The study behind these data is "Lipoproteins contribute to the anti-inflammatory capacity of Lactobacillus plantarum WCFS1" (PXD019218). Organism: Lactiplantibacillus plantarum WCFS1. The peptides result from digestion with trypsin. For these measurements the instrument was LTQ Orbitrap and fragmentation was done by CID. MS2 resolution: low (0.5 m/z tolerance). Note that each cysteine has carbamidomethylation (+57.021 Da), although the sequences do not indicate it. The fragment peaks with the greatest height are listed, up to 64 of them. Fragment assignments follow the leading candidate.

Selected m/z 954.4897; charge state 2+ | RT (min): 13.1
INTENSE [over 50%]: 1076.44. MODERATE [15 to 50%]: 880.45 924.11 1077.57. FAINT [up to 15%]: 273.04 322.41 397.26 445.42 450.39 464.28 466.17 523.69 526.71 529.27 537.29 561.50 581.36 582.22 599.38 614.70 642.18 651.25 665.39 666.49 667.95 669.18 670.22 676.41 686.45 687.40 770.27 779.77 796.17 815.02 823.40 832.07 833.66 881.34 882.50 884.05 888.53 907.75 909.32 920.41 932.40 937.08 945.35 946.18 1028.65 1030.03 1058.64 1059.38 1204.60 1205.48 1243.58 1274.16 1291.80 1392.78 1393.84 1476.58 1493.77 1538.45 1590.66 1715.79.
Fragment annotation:
450.39 y4
665.39 y6 +SQ
880.45 y8 +TN
1076.44 y10 +PV
1204.60 y11 +K
1291.80 y12 +S
1392.78 y13 +T
1493.77 y14 +T
1028.65 b11
1243.58 b13 +TN
1058.64 y10-H2O
397.26 b5-H2O
599.38 b7-H2O
686.45 b8-H2O
687.40 b8-NH3
1715.79 b18-H2O
273.04 a4
676.41 a8
945.35 p-H2O(2+)
881.34 y8 isotope
1077.57 y10 isotope
1393.84 y13 isotope
Suggested sequence: AATGNTTSKPVTNSQGAFR 0.99
PTMs: none
Chemical formula: C79H130N26O29
Backbone bonds with an ion: 8 of 18
Protein: Cell wall hydrolase/muramidase (acm2, F9URD9)
Position in protein: 709-727
Organism: Lactiplantibacillus plantarum
Termini: one end was not made by the enzyme
Stretches of unproven order: A1-N5, P10-V11, T12-N13, S14-Q15, G16-R19